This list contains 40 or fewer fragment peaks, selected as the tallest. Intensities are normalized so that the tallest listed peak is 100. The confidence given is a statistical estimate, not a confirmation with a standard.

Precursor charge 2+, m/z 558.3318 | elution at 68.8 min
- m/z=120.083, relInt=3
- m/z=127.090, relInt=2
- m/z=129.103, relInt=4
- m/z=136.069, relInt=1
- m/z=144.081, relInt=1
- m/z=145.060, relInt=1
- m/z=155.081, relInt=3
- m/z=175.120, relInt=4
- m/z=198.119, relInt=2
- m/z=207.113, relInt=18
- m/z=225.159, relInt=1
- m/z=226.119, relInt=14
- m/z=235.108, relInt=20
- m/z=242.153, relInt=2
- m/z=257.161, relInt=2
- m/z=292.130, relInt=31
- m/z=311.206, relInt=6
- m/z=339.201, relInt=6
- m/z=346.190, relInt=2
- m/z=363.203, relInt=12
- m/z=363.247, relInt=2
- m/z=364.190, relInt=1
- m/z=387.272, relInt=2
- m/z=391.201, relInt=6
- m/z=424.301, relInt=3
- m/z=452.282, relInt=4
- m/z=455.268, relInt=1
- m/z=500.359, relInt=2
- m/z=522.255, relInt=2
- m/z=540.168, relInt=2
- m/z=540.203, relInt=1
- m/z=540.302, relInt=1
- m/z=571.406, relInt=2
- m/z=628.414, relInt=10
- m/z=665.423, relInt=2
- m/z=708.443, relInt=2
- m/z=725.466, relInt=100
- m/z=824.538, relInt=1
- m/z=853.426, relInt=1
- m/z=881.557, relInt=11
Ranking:
1. SFGVPGAILVR (99%)
Theoretical neutral mass: 1114.6499 Da | Precursor mass error: -0.7 ppm | Cleavages seen: 7 of 10 | Residues whose order the peaks leave open: S1-F2, G6-A7, L9-V10
Peaks accounted for: Imm-F = 120.083, int PG = 155.081, y1 = 175.120, a2 = 207.113, int PGA = 226.119, b2 = 235.108, int GAI = 242.153, y2-NH3 = 257.161, b3 = 292.130, int PGAI = 339.201, a4 = 363.203, y3 = 387.272, b4 = 391.201, y4 = 500.359, y6 = 628.414, y7-NH3 = 708.443, y7 = 725.466, y8 = 824.538, y9 = 881.557

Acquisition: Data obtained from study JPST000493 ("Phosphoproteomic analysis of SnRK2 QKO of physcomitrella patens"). Recorded for this sample: organism: Physcomitrella patens. Proteins were proteolysed with trypsin. Recorded on TripleTOF 5600.